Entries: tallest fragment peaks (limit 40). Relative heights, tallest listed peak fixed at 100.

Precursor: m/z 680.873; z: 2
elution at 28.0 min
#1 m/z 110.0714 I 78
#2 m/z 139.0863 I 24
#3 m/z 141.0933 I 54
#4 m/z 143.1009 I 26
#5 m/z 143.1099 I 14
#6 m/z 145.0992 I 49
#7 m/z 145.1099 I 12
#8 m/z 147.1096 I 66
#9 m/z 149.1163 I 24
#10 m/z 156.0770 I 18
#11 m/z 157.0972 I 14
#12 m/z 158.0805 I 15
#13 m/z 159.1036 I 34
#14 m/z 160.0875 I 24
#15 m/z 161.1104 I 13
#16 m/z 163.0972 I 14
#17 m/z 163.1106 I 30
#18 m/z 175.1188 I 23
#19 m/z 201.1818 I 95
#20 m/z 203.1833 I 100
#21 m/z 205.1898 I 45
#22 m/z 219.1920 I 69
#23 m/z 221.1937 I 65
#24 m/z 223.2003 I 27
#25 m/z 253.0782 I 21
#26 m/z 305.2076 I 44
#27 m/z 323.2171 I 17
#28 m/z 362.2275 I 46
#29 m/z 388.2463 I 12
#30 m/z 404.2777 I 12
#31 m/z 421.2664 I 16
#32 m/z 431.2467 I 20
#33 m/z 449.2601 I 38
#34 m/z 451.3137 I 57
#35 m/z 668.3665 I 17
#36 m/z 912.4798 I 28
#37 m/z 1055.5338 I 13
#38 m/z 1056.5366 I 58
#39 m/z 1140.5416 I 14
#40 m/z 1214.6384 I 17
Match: (itraq8)-GSPFGC(cam)K(itraq8)
Confidence: tentative
Observed mass: 1359.731 Da
Marked peaks: whole tag at 305.2076, b1 at 362.2275, a2 at 421.2664, b2-H2O at 431.2467, b2 at 449.2601, y1 at 451.3137, y3 at 668.3665, y5 at 912.4798

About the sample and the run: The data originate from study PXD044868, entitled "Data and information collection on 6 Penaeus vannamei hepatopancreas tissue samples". Biological source: Penaeus vannamei. Conditions of this sample: material: hepatopancreas; treatment: white spot syndrome virus infection; time: 12 h post infection. Enzymatic digestion was performed using trypsin. Analysis was carried out on Q Exactive HF.